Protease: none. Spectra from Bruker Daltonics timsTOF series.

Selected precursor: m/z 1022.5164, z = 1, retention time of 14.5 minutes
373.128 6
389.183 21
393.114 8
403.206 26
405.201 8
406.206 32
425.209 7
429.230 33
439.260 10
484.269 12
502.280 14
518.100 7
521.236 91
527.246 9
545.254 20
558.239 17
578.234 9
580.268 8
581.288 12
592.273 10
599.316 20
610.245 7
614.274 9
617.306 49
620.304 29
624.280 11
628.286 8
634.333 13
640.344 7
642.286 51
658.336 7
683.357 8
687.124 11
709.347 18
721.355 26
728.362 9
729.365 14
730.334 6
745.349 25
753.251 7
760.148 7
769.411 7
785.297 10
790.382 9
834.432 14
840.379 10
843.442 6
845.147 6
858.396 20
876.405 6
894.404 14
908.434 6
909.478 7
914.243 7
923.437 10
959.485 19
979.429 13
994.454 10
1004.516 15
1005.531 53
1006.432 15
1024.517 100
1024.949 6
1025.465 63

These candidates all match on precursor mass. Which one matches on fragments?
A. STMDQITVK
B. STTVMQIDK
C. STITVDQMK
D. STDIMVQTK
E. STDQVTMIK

Best fit: C

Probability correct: 99%
Identified fragments: y3 at 406.206, y4 at 521.236, y5 at 620.304, y6 at 721.355, y7 at 834.432, b4 at 403.206, b5 at 502.280, b6 at 617.306, b7 at 745.349, b8 at 876.405, b5-H2O at 484.269, b8-H2O at 858.396, precursor-H2O at 1004.516, int(ITVD) at 429.230